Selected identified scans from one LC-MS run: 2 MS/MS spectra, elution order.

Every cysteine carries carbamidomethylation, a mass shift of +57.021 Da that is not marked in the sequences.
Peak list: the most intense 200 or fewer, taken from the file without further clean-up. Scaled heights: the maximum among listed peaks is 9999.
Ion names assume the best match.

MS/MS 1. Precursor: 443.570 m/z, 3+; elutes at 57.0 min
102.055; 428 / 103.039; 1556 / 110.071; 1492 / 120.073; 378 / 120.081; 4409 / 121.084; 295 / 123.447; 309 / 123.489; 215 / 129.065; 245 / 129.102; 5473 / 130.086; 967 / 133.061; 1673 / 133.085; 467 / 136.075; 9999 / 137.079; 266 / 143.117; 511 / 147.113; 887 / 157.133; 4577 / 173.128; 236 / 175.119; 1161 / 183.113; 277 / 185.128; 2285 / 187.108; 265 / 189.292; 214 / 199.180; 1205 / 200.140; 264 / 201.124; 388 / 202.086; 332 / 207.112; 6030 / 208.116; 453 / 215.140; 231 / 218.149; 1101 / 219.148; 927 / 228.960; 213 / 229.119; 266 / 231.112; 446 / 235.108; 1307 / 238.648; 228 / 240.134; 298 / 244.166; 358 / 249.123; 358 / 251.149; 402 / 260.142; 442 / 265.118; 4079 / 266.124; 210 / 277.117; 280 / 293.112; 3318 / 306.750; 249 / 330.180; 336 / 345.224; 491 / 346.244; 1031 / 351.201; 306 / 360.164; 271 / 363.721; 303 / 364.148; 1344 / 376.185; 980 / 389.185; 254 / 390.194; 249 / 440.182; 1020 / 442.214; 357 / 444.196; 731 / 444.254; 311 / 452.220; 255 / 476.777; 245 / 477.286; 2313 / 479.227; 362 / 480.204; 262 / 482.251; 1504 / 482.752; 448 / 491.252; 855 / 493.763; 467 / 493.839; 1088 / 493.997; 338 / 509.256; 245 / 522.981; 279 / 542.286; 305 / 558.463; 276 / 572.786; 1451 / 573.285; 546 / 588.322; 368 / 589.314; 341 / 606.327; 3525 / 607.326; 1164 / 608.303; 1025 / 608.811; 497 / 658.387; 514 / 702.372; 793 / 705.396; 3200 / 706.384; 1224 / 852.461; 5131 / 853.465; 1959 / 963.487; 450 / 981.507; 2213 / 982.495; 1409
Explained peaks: 147.113 y1+, 218.149 y2+, 346.244 y3+, 477.286 y4+, 606.327 y5+, 705.396 y6+, 852.461 y7+, 981.507 y8+, 491.252 y8++, 572.786 y9++, 608.303 y10++, 185.128 b2+, 129.102 y1-H2O+, 130.086 y1-NH3+, 200.140 y2-H2O+, 201.124 y2-NH3+, 588.322 y5-H2O+, 963.487 y8-H2O+, 482.251 y8-H2O++, 330.180 b3-H2O+, 157.133 a2+, 207.112 AY-CO internal, 229.119 VE internal, 235.108 AY internal, 249.123 EF-CO internal, 260.142 MK internal, 265.118 YE-CO internal, 277.117 EF internal, 293.112 YE internal, 364.148 AYE internal, 376.185 EFV internal, 389.185 EMK internal, 440.182 YEF internal, 102.055 immonium E, 120.081 immonium F, 136.075 immonium Y, 121.084 immonium F iso1, 137.079 immonium Y iso1, 208.116 AY-CO internal iso1, 266.124 YE-CO internal iso1, 482.752 y8-H2O++ iso1, 573.285 y9++ iso1, 607.326 y5+ iso1, 853.465 y7+ iso1
Rank 1: IAYEFVEMKAK [99%]
Monoisotopic mass: 1327.6846 Da | Backbone bonds with an ion: 10 of 10

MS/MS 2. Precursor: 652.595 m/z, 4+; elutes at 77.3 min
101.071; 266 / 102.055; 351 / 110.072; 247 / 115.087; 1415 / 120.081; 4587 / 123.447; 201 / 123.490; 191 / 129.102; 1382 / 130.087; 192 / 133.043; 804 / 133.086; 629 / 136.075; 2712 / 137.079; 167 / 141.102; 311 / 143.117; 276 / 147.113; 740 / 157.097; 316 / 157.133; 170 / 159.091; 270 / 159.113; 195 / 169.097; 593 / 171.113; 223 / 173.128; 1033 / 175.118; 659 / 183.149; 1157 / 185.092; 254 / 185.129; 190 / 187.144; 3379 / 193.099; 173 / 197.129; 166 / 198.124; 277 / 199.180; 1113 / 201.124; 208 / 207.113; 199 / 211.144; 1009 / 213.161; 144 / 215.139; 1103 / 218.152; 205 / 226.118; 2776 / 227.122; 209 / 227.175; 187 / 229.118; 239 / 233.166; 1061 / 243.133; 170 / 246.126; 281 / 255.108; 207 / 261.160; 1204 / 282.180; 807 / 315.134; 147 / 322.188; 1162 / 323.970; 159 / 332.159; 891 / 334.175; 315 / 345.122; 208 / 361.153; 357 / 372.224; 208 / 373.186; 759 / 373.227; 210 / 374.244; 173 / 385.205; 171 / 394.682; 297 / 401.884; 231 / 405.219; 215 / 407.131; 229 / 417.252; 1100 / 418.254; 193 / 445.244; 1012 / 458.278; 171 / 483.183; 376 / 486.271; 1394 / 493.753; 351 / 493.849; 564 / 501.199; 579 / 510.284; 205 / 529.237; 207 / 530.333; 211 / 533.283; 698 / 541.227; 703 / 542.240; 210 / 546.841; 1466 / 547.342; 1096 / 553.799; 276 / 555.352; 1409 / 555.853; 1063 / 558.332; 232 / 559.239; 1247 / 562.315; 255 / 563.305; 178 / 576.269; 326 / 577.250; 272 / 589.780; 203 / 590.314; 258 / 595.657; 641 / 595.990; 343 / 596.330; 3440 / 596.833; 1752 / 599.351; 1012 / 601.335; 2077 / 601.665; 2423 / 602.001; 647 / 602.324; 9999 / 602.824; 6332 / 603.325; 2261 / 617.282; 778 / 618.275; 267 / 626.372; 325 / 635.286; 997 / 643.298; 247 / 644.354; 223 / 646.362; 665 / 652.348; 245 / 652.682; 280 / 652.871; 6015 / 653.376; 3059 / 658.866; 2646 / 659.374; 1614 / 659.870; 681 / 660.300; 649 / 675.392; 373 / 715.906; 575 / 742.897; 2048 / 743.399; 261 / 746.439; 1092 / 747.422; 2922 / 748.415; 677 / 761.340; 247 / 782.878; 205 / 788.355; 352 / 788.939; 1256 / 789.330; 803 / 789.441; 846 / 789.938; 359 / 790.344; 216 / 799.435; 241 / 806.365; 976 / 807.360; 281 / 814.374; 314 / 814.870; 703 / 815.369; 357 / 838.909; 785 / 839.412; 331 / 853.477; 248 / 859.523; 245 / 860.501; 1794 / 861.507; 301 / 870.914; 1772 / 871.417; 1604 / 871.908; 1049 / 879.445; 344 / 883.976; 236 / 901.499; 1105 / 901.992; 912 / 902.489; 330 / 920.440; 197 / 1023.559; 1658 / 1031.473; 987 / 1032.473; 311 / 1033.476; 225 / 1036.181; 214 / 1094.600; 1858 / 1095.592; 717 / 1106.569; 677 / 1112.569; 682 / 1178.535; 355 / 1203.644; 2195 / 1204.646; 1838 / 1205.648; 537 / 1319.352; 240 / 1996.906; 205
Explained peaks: 147.113 y1+, 218.152 y2+, 562.315 y5+, 675.392 y6+, 746.439 y7+, 859.523 y8+, 510.284 y9++, 1106.569 y10+, 553.799 y10++, 1203.644 y11+, 602.324 y11++, 401.884 y11+++, 658.866 y12++, 788.939 y14++, 901.499 y16++, 601.335 y16+++, 644.354 y17+++, 171.113 b2+, 334.175 b3+, 405.219 b4+, 576.269 b6+, 806.365 b8+, 1031.473 b10+, 1178.535 b11+, 129.102 y1-H2O+, 130.087 y1-NH3+, 201.124 y2-NH3+, 559.239 b6-NH3+, 660.300 b7-NH3+, 788.355 b8-H2O+, 789.330 b8-NH3+, 143.117 a2+, 345.122 PSC internal, 361.153 SCI internal, 373.186 PQF internal, 374.244 FII internal, 486.271 PQFI internal, 599.351 PQFII internal, 101.071 immonium Q, 102.055 immonium E, 120.081 immonium F, 133.043 immonium C(cam), 136.075 immonium Y, 137.079 immonium Y iso1, 601.665 y16+++ iso1, 602.001 y16+++ iso2, 602.824 y11++ iso1, 603.325 y11++ iso2, 789.441 y14++ iso1, 789.938 y14++ iso2, 901.992 y16++ iso1, 902.489 y16++ iso2, 1032.473 b10+ iso1, 1033.476 b10+ iso2, 1204.646 y11+ iso1, 1205.648 y11+ iso2
Rank 1: LGYAGNTEPQFIIPSCIAIKESAK [99%]
Monoisotopic mass: 2606.3414 Da | Backbone bonds with an ion: 18 of 23

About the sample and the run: Taxonomy: Homo sapiens. The study asks which proteins released by acute myeloid leukemia blasts, either as soluble secreted factors or in extracellular vesicles such as exosomes, might mediate apoptosis resistance as measured by the Anti-Apoptotic Index. This part holds 10 runs in two series (A and B, five each). Secretome and extracellular vesicle proteins from AML blast cultures were analysed by LC-MS/MS on a Q Exactive. Sample details: clinical group: acute myeloid leukemia; method: Q Exactive LC-MS/MS. Enzyme: trypsin. Fragmentation: HCD.